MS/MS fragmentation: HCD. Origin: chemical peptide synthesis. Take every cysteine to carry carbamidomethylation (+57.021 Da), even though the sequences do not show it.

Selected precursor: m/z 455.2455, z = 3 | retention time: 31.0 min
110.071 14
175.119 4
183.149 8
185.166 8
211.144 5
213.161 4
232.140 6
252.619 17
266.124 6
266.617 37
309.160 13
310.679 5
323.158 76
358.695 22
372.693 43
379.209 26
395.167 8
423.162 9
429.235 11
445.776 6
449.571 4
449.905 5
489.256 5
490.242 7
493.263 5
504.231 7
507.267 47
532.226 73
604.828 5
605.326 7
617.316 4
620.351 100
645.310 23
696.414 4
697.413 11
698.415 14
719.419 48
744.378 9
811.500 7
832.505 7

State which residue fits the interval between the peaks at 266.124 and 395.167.
The gap comes to 129.043. The residue that fits is glutamate (E), residue mass 129.043.

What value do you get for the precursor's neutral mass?
A neutral mass of 1362.715 Da follows from (m/z − 1.00728) × 3.

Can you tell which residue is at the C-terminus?
Arginine [R].

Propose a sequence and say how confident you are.
HQEHLVLQFGR
Certainty: 0.99

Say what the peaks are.
110.071 (imm(H)) | 175.119 (y1) | 185.166 (int. LV-CO) | 213.161 (int. LV) | 232.140 (y2) | 266.124 (b2) | 266.617 (b4++) | 310.679 (y5++) | 323.158 (b5++) | 372.693 (b6++) | 379.209 (y3) | 395.167 (b3) | 429.235 (b7++) | 449.571 (prec-NH3+++) | 449.905 (prec-NH3+++ 13C) | 489.256 (y4-H2O) | 490.242 (y4-NH3) | 493.263 (b8++) | 504.231 (a4) | 507.267 (y4) | 532.226 (b4) | 604.828 (y10-H2O++) | 605.326 (y10-NH3++) | 617.316 (a5) | 620.351 (y5) | 645.310 (b5) | 719.419 (y6) | 744.378 (b6) | 832.505 (y7)

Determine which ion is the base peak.
The ion observed at m/z 620.351 is y5. It represents the last 5 residues (LQFGR), charge 1+.

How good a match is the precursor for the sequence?
Calculation gives m/z 455.2458, hence an error of -0.7 ppm.